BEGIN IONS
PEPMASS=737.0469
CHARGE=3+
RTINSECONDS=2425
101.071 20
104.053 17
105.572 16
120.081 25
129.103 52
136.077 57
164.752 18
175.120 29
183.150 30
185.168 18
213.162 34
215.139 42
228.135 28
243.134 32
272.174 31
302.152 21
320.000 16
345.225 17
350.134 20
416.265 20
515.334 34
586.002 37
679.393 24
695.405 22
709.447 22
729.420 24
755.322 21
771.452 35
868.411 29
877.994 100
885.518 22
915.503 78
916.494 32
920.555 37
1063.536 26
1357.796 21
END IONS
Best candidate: ELYGEYLLNAQGEDVVAGIR [toss-up, 45%]; alternatively ELYGEYLINAQGEDVVAGIR [toss-up, 45%]
Mass alone cannot separate the I and L versions.
Labelled peaks (best match): 101.071 (immonium Q) | 136.077 (immonium Y) | 175.120 (y1) | 215.139 (a2) | 228.135 (int(VAG)) | 243.134 (b2) | 345.225 (y3) | 350.134 (int(YGE)) | 416.265 (y4) | 515.334 (y5) | 729.420 (y7) | 755.322 (b6) | 868.411 (b7) | 915.503 (y9)

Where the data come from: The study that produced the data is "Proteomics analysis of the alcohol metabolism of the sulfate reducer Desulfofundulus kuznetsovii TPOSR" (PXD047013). Derived from Desulfofundulus sp. TPOSR. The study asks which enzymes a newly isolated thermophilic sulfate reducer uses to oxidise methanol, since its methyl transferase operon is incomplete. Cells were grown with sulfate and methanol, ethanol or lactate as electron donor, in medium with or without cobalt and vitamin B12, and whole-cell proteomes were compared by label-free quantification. Experimental condition: strain: TPOSR (DSM 110707); genome: GCF_011393055.1; material: cells; treatment: lactate (20 mM) as electron donor; time: mid-exponential phase. Proteolysis: trypsin. The peptide ions were fragmented by HCD; the mass spectrometer was Orbitrap Exploris 480.